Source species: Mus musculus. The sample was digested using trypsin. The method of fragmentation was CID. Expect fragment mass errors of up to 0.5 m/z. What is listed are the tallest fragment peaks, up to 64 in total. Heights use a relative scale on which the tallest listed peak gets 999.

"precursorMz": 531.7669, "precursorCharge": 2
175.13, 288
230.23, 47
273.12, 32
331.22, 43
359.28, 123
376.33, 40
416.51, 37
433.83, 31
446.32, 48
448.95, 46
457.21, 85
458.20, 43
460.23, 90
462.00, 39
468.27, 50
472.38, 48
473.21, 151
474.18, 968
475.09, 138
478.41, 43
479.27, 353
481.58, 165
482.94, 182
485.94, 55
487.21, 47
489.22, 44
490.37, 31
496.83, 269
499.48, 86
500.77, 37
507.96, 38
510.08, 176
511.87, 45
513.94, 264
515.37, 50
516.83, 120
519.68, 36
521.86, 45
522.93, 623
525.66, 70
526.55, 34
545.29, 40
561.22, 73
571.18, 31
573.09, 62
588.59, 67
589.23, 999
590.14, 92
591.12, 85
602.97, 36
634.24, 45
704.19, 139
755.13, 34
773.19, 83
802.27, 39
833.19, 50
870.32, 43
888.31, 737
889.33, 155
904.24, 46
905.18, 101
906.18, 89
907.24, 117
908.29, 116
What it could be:
- (+229.16)-ETEPSDR [0.95]
Elemental formula: C40[13C]4H72N11[15N]O18
Calculated mass: 1061.5192 Da
Precursor error: +0.0 ppm
Intensity explained: 56%
Cleavages seen: 5 of 6
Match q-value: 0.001
Species: Mus musculus
Order not shown by the fragments: P4-S5
Peak assignments: y1 175.13, y2-NH3 273.12, a1 331.22, b1 359.28, y4-NH3 457.21, b2 460.23, y4 474.18, y4 M+1 475.09, p-H2O^2 522.93, a3 561.22, b3-H2O 571.18, b3 589.23, b3 M+1 590.14, y6 704.19, b5 773.19, b6-H2O 870.32, b6 888.31, b6 M+1 889.33